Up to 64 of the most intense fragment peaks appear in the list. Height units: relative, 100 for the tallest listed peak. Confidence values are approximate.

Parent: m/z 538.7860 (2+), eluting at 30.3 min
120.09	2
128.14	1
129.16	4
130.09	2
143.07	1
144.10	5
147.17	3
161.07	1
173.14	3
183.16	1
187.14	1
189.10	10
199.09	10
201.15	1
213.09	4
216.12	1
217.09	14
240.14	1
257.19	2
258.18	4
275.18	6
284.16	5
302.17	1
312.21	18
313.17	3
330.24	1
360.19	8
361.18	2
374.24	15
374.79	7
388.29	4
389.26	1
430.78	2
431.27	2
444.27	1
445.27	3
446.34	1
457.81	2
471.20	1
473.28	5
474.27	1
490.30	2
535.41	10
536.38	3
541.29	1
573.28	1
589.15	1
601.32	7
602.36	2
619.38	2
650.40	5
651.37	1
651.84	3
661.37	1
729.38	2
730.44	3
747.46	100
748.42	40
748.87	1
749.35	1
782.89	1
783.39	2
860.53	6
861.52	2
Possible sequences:
1) DTIPDFLQK (confidence 0.99)
Elemental formula: C49H77N11O16 | Precursor mass error: +2.3 ppm | Source protein: FeS assembly protein SufD (Nmar_0496, A9A1A6) | Position in protein: 71-79 | Order not shown by the fragments: D1-T2
Fragment matches:
120.09	2 "immonium F"
128.14	1 "none"
129.16	4 "y1-H2O+"
130.09	2 "none"
143.07	1 "none"
144.10	5 "none"
147.17	3 "y1+"
161.07	1 "none"
173.14	3 "none"
183.16	1 "none"
187.14	1 "none"
189.10	10 "a2+"
199.09	10 "b2-H2O+"
201.15	1 "none"
213.09	4 "none"
216.12	1 "none"
217.09	14 "b2+"
240.14	1 "none"
257.19	2 "y2-H2O+"
258.18	4 "y2-NH3+"
275.18	6 "y2+"
284.16	5 "none"
302.17	1 "none"
312.21	18 "b3-H2O+"
313.17	3 "none"
330.24	1 "none"
360.19	8 "none"
361.18	2 "none"
374.24	15 "y6++"
374.79	7 "none"
388.29	4 "y3+"
389.26	1 "y3+ isotope"
430.78	2 "y7++"
431.27	2 "none"
444.27	1 "none"
445.27	3 "none"
446.34	1 "none"
457.81	2 "none"
471.20	1 "none"
473.28	5 "none"
474.27	1 "none"
490.30	2 "none"
535.41	10 "y4+"
536.38	3 "y4+ isotope"
541.29	1 "none"
573.28	1 "none"
589.15	1 "none"
601.32	7 "none"
602.36	2 "none"
619.38	2 "none"
650.40	5 "y5+"
651.37	1 "y5+ isotope"
651.84	3 "none"
661.37	1 "none"
729.38	2 "none"
730.44	3 "y6-NH3+"
747.46	100 "y6+"
748.42	40 "y6+ isotope"
748.87	1 "none"
749.35	1 "none"
782.89	1 "none"
783.39	2 "none"
860.53	6 "y7+"
861.52	2 "y7+ isotope"

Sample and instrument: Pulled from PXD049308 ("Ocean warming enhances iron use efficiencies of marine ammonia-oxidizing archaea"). organism=Nitrosopumilus maritimus SCM1. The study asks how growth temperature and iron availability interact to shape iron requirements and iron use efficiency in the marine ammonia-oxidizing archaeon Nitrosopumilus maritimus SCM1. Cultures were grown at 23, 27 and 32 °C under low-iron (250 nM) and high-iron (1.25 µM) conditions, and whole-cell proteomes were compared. The sample: strain: SCM1; material: whole cells; medium: trace metal clean medium with 1 mM ammonia. Cleavage enzyme: trypsin. Data were collected on Orbitrap Fusion. The fragment scans are low resolution (about ±0.5 m/z).